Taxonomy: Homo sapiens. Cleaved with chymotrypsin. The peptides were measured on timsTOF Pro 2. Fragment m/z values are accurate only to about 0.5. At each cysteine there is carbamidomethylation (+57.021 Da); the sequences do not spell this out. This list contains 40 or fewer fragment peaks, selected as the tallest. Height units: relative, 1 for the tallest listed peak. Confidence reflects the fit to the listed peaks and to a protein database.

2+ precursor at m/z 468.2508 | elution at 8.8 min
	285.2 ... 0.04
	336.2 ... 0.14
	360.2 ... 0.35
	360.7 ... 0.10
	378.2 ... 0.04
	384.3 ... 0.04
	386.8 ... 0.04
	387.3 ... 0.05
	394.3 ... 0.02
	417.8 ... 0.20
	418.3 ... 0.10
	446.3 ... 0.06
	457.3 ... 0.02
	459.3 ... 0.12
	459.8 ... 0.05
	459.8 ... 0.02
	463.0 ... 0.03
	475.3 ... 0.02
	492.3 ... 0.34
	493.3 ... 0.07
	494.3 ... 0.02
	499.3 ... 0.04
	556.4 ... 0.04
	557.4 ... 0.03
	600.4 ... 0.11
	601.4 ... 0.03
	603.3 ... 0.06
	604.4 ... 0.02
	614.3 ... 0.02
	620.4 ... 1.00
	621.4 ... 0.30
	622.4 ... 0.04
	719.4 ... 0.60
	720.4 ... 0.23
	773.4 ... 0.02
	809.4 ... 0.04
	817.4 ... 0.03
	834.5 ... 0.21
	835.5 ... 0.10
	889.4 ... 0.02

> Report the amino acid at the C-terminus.
Y = tyrosine.

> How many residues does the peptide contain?
It contains 8 residues.

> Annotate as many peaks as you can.
336.2  y3
492.3  y4
620.4  y5
719.4  y6
360.2  y6++
834.5  y7
417.8  y7++
600.4  b5
475.3  y4-NH3
603.3  y5-NH3
817.4  y7-NH3
459.3  prec-H2O++
493.3  y4 isotope
601.4  b5 isotope
604.4  y5-NH3 isotope
621.4  y5 isotope
720.4  y6 isotope
835.5  y7 isotope

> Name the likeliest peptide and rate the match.
TDVKRPGY
Confidence: 99%

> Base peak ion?
Peak at m/z 620.4, assigned y5: the last 5 residues (KRPGY), charge 1+.

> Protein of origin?
Histone deacetylase complex subunit SAP18 (SAP18, O00422), residues 94 to 101.